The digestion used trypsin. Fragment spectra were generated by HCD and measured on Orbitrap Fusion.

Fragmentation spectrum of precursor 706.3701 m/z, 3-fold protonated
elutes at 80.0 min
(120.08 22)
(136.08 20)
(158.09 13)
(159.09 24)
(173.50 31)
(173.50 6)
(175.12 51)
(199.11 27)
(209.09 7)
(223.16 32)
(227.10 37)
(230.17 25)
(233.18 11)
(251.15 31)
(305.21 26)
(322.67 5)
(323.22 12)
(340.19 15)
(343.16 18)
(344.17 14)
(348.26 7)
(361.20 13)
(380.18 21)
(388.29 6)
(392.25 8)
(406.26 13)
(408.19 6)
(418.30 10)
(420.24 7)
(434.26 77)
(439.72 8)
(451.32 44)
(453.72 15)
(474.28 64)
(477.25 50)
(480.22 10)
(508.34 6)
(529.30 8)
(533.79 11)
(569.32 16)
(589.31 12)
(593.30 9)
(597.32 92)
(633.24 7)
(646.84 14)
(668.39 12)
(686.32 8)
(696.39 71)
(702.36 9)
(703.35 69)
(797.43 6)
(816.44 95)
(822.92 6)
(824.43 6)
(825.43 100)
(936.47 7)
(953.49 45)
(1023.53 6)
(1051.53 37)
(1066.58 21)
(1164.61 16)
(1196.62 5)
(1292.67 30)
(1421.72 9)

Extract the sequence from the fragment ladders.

With a charge of 3+, the precursor at m/z 706.3701 amounts to 2116.088 Da as a neutral molecule.

The y-ion series, read from the C-terminus, with a start of 19.018 (water plus a proton):
y1 175.12: +156.10 = R
y2 361.20: +186.08 = W
y3 474.28: +113.08 = L/I
y4 589.31: +115.03 = D
y5 703.35: +114.04 = N
y6 816.44: +113.09 = L/I
y7 953.49: +137.05 = H
y8 1066.58: +113.09 = L/I
y10 1292.67: +226.09 = a gap that could be E + P
y11 1421.72: +129.05 = E
End of the y ladder to MH+: 695.38 = an unresolved gap

Series: b; read from: N-terminus; start: a proton (1.007):
b1 434.26: +433.25 = E with the terminal +304.21
b2 597.32: +163.06 = Y
b3 696.39: +99.07 = V
b4 825.43: +129.04 = E
b6 1051.53: +226.10 = a gap that could be E + P
b7 1164.61: +113.08 = L/I

So far the sequence reads [+304.2071]-EYVE<gap 226.10>LHLNDLWR, with masses in place of the unread parts. L is written for L/I.

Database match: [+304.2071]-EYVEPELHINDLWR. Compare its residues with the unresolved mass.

226.10: PE, 226.095 by calculation
Its calculated mass is 2116.091 Da, and the precursor gives 2116.088.

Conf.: 99%
Peak assignments:
136.08,immonium Y
158.09,y1-NH3
159.09,immonium W
175.12,y1
199.11,int EP-CO
209.09,int EP-H2O
223.16,int LH-CO
227.10,int EP
251.15,int LH
305.21,intact tag
340.19,int PEL
343.16,int IND
344.17,y2-NH3
361.20,y2
406.26,a1
434.26,b1
474.28,y3
477.25,y7++
480.22,int HIND
533.79,y8++
569.32,a2
589.31,y4
597.32,b2
646.84,y10++
668.39,a3
686.32,y5-NH3
696.39,b3
702.36,y11-H2O++
703.35,y5
797.43,a4
816.44,y6
825.43,b4
936.47,y7-NH3
953.49,y7
1023.53,a6
1051.53,b6
1066.58,y8
1164.61,b7
1292.67,y10
1421.72,y11